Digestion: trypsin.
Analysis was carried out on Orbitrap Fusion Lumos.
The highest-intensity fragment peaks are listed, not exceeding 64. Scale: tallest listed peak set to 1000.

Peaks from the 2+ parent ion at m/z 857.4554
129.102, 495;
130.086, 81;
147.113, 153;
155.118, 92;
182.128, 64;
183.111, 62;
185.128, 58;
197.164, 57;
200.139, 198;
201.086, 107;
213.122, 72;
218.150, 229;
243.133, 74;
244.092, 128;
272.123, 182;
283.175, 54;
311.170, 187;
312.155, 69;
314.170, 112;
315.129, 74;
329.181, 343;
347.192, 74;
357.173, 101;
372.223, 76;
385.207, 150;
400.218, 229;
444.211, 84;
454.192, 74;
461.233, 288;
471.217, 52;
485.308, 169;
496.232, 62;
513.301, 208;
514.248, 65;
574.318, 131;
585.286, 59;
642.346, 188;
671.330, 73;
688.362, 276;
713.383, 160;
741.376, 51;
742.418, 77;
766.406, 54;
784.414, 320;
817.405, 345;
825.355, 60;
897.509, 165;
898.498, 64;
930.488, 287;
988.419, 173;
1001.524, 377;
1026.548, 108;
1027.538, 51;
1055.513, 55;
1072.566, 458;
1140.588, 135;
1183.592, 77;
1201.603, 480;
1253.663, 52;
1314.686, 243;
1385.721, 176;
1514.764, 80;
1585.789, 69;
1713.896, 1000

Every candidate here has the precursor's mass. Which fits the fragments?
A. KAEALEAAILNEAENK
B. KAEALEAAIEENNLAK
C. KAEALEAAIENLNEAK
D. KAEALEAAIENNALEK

Option C. The number of matched b and y ions is 20 for A, 21 for B, 26 for C and 22 for D.

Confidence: 99%
Identified fragments: 147.113 y1, 218.150 y2, 347.192 y3, 461.233 y4, 574.318 y5, 688.362 y6, 817.405 y7, 930.488 y8, 1001.524 y9, 1072.566 y10, 1201.603 y11, 1314.686 y12, 1385.721 y13, 1514.764 y14, 1585.789 y15, 200.139 b2, 329.181 b3, 400.218 b4, 513.301 b5, 642.346 b6, 713.383 b7, 784.414 b8, 897.509 b9, 1026.548 b10, 1140.588 b11, 1253.663 b12, 129.102 y1-H2O, 130.086 y1-NH3, 444.211 y4-NH3, 671.330 y6-NH3, 1183.592 y11-H2O, 182.128 b2-H2O, 183.111 b2-NH3, 311.170 b3-H2O, 312.155 b3-NH3, 766.406 b8-H2O, 372.223 a4, 485.308 a5, 1713.896 parent, 185.128 internal AL, 201.086 internal AE, 243.133 internal LE, 244.092 internal EN, 272.123 internal AEA, 314.170 internal EAL, 315.129 internal NEA, 385.207 internal AEAL, 471.217 internal ENLN